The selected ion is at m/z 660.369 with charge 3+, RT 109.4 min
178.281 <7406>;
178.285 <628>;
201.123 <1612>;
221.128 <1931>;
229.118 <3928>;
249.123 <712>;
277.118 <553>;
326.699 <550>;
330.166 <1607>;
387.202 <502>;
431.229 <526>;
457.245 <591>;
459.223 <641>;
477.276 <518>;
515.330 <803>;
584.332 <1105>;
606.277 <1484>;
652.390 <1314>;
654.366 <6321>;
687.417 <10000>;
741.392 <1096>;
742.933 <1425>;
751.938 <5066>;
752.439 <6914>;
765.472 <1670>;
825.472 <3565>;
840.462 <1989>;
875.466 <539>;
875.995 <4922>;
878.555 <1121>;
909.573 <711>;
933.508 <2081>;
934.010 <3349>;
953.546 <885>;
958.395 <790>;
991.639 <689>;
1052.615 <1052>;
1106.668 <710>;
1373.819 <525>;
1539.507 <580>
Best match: IDTFEGPLDLLLHLINR [very strong]
Modified residues: none
Chemical formula: C91H147N23O26
Calculated monoisotopic mass: 1978.0888 Da
Intensity explained: 78%
Backbone bonds with an ion: 11 of 16
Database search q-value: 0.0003
From protein: Segregation and condensation protein A (scpA, P35154)
Position in protein: 8-24
Precursor neutral mass: 1978.085 Da
Order not fixed by the main ion series: G6-L8, L14-R17
Assignments: {"y4+": 515.33, "y5+": 652.39, "y5++": 326.70, "y6+": 765.47, "y7+": 878.56, "y8+": 991.64, "y9+": 1106.67, "y12+": 1373.82, "y12++": 687.42, "y13++": 751.94, "y14++": 825.47, "y15++": 876.00, "y15+++": 584.33, "y16++": 933.51, "b2+": 229.12, "b3+": 330.17, "b5+": 606.28, "y13-H2O++": 742.93, "b4-H2O+": 459.22, "a2+": 201.12, "p-H2O+++": 654.37, "internal TF-CO": 221.13, "internal TF": 249.12, "internal FE": 277.12, "y13++ isotope": 752.44, "y16++ isotope": 934.01}

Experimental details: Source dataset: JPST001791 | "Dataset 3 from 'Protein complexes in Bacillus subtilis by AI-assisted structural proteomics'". Origin (species): Bacillus subtilis subsp. subtilis str. 168. Conditions of this sample: strain: 168; material: cells, soluble proteome; treatment: in-cell crosslinking with DSSO; extract: crosslinked peptides enriched by cation exchange and size exclusion chromatography. Cleaved with trypsin. MS/MS acquired on Orbitrap Fusion Lumos.